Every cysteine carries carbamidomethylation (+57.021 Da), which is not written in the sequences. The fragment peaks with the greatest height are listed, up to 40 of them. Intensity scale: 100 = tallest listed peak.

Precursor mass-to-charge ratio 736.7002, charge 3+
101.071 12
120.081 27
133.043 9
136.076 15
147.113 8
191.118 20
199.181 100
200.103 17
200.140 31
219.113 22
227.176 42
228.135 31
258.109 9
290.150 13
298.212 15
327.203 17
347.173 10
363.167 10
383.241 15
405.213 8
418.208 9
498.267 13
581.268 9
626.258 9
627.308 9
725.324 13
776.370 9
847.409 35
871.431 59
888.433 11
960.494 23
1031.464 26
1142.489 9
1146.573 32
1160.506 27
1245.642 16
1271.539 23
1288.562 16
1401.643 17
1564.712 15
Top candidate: LIAFAQYLQQ[Deamidated]CPFEDHVK
Certainty: confident, 98%
Mods: deamidation on Q10 | Elemental formula: C102H150N24O29S | Calculated mass: 2207.0721 Da | Intensity explained: 74% | Bonds covered: 12 of 17 | Protein match: Albumin (ALB, P02768) | Location: 48-65 | Species: Homo sapiens | Precursor neutral mass: 2207.079 Da | Residues the ladder does not order: F4-Q6, P12-F13, H16-V17
Peak assignments:
mz,ion
147.113,y1
383.241,y3
498.267,y4
627.308,y5
871.431,y7
1031.464,y8
1160.506,y9
1288.562,y10
1401.643,y11
1564.712,y12
227.176,b2
298.212,b3
1142.489,y9-H2O
1271.539,y10-NH3
199.181,a2
191.118,internal-AF-CO
200.103,internal-AQ
219.113,internal-AF
258.109,internal-QQ[Deamidated]
290.150,internal-AFA
347.173,internal-FAQ
363.167,internal-AQY
405.213,internal-QYL
418.208,internal-AFAQ
626.258,internal-PFEDH
725.324,internal-PFEDHV
101.071,immonium Q
120.081,immonium F
133.043,immonium C(cam)
136.076,immonium Y

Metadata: The sample derives from Homo sapiens. Experimental condition: material: stimulated saliva; extract: LysC and trypsin digest; method: nano-LC C18 reversed phase, Q Exactive HF, top12 DDA HCD. Fragmentation: HCD.